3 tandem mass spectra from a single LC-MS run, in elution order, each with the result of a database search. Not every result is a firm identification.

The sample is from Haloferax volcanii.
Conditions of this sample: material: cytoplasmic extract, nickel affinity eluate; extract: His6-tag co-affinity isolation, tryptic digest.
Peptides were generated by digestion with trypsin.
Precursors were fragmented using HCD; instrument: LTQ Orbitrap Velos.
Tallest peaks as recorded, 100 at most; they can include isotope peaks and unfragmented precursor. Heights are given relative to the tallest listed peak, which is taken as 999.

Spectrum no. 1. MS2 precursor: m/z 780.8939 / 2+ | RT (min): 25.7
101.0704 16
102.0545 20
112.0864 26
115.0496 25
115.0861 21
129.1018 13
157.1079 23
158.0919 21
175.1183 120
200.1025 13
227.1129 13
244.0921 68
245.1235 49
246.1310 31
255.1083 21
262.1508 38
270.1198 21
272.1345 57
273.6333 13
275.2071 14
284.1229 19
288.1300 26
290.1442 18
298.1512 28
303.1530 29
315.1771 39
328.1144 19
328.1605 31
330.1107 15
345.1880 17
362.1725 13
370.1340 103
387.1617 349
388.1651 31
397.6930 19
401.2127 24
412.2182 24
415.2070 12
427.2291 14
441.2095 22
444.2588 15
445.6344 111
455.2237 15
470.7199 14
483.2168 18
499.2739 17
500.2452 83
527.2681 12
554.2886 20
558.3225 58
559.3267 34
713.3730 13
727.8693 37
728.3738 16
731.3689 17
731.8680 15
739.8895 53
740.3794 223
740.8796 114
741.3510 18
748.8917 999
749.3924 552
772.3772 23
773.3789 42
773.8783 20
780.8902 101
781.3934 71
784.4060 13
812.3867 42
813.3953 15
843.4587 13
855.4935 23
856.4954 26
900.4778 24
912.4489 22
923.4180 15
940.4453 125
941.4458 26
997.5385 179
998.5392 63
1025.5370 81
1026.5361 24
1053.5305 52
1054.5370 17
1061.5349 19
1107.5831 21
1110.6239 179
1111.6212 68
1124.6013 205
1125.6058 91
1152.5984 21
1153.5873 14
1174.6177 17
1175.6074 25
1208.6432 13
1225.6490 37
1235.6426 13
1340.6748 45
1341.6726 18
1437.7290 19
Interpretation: RDDLPGSAQIVM[+15.9949]SR
Chance of being right: 99%
Next best: none in contention
Bond coverage: 10 of 13
Termini: one end was not made by the enzyme
Peak annotations: 101.0704 is immonium Q, 112.0864 is immonium R-NH3, 157.1079 is y(1)-H2O, 158.0919 is y(1)-NH3, 175.1183 is y(1), 245.1235 is y(2)-NH3, 255.1083 is b(2)-NH3, 262.1508 is y(2), 272.1345 is b(2), 345.1880 is y(3)-CH4SO, 362.1725 is b(7)-H2O(2+), 370.1340 is b(3)-NH3, 387.1617 is b(3), 388.1651 is b(3)+i, 397.6930 is b(8)-H2O(2+), 441.2095 is int(PGSAQ), 483.2168 is b(4)-NH3, 500.2452 is b(4), 527.2681 is b(10)(2+), 554.2886 is int(PGSAQI), 741.3510 is b(7), 748.8917 is p-CH4SO(2+), 749.3924 is p-CH4SO(2+)+i, 772.3772 is p-NH3(2+), 780.8902 is p(2+), 781.3934 is p(2+)+i, 812.3867 is b(8), 813.3953 is b(8)+i, 912.4489 is a(9), 923.4180 is b(9)-NH3, 940.4453 is b(9), 941.4458 is b(9)+i, 997.5385 is y(10)-CH4SO, 998.5392 is y(10)-CH4SO+i, 1025.5370 is a(10), 1026.5361 is a(10)+i, 1053.5305 is b(10), 1054.5370 is b(10)+i, 1061.5349 is y(10), 1110.6239 is y(11)-CH4SO, 1111.6212 is y(11)-CH4SO+i, 1124.6013 is a(11), 1125.6058 is a(11)+i, 1152.5984 is b(11), 1174.6177 is y(11), 1225.6490 is y(12)-CH4SO, 1340.6748 is y(13)-CH4SO, 1341.6726 is y(13)-CH4SO+i

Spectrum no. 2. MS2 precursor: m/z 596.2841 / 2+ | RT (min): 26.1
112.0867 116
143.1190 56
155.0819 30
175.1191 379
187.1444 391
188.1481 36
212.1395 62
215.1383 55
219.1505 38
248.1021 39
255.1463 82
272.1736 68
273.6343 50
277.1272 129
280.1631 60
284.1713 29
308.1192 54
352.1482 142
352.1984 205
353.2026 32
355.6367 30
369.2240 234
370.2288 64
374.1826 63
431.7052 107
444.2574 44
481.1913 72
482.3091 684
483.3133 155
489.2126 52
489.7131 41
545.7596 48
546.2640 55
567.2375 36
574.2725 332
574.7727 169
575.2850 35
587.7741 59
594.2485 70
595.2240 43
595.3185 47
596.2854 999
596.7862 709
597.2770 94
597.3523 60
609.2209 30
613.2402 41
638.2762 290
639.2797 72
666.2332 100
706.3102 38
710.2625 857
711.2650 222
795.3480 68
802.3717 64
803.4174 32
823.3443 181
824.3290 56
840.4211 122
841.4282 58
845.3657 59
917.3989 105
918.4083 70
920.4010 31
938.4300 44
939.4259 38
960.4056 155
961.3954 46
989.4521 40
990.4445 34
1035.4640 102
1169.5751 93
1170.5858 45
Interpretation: TLDENDLPPR with a sodium ion in place of a proton (+21.982 Da) (unlocalised)
Chance of being right: 90%
Next best: none in contention
Peak annotations: 112.0867 is immonium R-NH3, 175.1191 is y(1), 187.1444 is a(2), 188.1481 is a(2)+i, 215.1383 is b(2), 255.1463 is y(2)-NH3, 272.1736 is y(2), 352.1482 is b(3), 352.1984 is y(3)-NH3, 353.2026 is y(3)-NH3+i, 369.2240 is y(3), 370.2288 is y(3)+i, 481.1913 is b(4), 482.3091 is y(4), 483.3133 is y(4)+i, 489.2126 is y(8)(2+), 489.7131 is y(8)(2+)+i, 545.7596 is y(9)(2+), 546.2640 is y(9)(2+)+i, 587.7741 is p-NH3(2+), 596.2854 is p(2+), 596.7862 is p(2+)+i, 710.2625 is b(6), 711.2650 is b(6)+i, 795.3480 is a(7), 823.3443 is b(7), 840.4211 is y(7), 841.4282 is y(7)+i, 920.4010 is b(8), 960.4056 is y(8)-NH3

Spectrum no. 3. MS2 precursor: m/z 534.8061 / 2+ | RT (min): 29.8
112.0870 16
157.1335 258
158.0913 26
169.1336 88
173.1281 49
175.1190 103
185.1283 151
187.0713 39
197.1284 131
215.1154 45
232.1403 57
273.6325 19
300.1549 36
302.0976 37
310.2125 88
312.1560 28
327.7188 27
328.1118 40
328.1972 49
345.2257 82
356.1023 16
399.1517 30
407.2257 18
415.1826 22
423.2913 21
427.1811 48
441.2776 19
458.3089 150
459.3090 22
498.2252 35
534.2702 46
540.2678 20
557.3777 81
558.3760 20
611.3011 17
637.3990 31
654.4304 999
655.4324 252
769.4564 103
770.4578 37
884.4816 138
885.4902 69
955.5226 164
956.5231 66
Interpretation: unidentified